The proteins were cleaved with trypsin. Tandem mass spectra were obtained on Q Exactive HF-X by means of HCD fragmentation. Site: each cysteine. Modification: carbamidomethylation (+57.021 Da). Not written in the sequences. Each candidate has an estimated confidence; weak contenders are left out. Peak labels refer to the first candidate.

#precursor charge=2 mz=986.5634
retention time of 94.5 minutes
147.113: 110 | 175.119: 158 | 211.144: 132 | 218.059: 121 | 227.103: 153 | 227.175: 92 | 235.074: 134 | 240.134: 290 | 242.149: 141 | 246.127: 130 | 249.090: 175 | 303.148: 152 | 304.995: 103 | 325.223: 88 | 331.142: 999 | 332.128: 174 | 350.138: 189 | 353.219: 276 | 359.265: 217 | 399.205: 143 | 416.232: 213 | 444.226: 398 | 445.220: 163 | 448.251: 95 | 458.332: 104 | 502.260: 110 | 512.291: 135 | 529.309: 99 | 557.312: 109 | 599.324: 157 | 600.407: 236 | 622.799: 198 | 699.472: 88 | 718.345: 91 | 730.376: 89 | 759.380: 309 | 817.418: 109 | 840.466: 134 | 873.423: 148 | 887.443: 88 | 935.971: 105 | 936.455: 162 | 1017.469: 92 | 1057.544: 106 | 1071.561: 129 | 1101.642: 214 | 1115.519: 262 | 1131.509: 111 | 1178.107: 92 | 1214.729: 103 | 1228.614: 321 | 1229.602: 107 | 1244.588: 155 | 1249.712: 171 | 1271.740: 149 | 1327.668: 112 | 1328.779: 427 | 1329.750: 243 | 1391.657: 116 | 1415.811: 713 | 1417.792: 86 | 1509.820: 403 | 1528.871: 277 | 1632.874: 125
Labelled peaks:
147.11,y1 +K
359.27,y3 +LV
458.33,y4 +V
600.41,y6 +AA
699.47,y7 +V
1101.64,y11
1214.73,y12 +L
1271.74,y13 +G
1328.78,y14 +G
1415.81,y15 +S
1528.87,y16 +L
331.14,b3 +IGC
444.23,b4 +L
557.31,b5 +L
303.15,a3
416.23,a4
242.15,int VAA
Potential peptides:
1) IGCLLSGGLDSSLVAAVLVK - 99%
Modifications: only the fixed ones
Elemental formula: C87H154N22O27S
Calculated monoisotopic mass: 1971.1074 Da
Error: +2.4 ppm
Bonds covered: 12 of 19
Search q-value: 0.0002
Probably co-isolated: GYTHTTQVENLFLQVLQNNPMELNR/3 at m/z 987.17, with y1 175.12, y6 759.38, y7 873.42, y9 1115.52, b10 1131.51, y10 1228.61, b11 1244.59, y11 1327.67, b12 1391.66